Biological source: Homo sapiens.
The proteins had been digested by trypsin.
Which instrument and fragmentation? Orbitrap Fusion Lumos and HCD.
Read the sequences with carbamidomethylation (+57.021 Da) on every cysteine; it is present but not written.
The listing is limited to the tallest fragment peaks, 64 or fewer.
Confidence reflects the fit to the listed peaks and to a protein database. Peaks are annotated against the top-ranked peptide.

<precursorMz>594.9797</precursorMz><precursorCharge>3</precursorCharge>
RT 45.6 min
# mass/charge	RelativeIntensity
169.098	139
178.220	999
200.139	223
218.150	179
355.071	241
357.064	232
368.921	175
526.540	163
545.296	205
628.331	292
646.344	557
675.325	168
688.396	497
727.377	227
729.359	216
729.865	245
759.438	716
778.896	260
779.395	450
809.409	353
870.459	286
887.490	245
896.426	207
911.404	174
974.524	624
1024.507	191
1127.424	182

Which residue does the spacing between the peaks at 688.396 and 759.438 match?
The step is 71.042; alanine (A) has residue mass 71.037 and matches it.

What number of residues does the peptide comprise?
15 residues in total.

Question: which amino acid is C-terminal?
Lysine, written K.

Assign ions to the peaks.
{"200.14": "y2-H2O", "218.15": "y2", "545.30": "b5", "628.33": "b6-H2O", "646.34": "b6", "675.33": "y11-H2O++", "688.40": "y5", "759.44": "y6", "809.41": "b7", "870.46": "y7-NH3", "887.49": "y7", "896.43": "b8", "974.52": "y8", "1024.51": "b9"}

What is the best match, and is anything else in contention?
KLSSETYSQAK(gg)DLAK, 99%

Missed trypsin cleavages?
1 left uncut: after K1.